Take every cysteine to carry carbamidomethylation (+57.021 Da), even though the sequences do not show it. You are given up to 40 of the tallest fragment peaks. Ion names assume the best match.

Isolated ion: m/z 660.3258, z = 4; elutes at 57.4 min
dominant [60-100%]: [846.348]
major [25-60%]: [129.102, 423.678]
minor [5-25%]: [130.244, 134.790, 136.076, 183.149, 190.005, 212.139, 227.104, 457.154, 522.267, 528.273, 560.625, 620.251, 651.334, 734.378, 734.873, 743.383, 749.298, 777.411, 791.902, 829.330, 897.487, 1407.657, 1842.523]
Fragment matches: y(1)-H2O at 129.102, imm Y at 136.076, internal-PE at 227.104, y(7) 2+ at 423.678, internal-PEDD at 457.154, b(13) 3+ at 528.273, b(14) 3+ at 560.625, y(5) at 620.251, b(12)-H2O 2+ at 734.378, b(12)-NH3 2+ at 734.873, b(12) 2+ at 743.383, y(6) at 749.298, b(13) 2+ at 791.902, y(7)-NH3 at 829.330, y(7) at 846.348
Plausible peptides: {"KVIQWATYHKDDPPLPEDDENK": "fairly confident, 90%"}
Modified residues: none
Molecular formula: C118H176N30O39
Precursor error: +1.1 ppm
Share of listed intensity explained: 79%
Cleavages seen: 6 of 21
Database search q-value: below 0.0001
Organism: Trichoplusia ni
Residues whose order the peaks leave open: K1-D12, D18-K22

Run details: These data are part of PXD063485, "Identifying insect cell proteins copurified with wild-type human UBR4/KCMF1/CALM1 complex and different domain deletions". organism=Trichoplusia ni. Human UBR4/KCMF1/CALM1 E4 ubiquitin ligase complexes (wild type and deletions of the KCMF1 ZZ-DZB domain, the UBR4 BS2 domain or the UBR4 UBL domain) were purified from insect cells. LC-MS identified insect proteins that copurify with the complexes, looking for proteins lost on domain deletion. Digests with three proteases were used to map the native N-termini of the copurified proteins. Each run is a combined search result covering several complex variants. Conditions of this sample: strain: High Five cells; material: purified recombinant human UBR4/KCMF1/CALM1 complex with copurified insect proteins; extract: HisTrap affinity and size-exclusion purification. Digest: trypsin. Spectra from Orbitrap Exploris 480, fragmentation method HCD.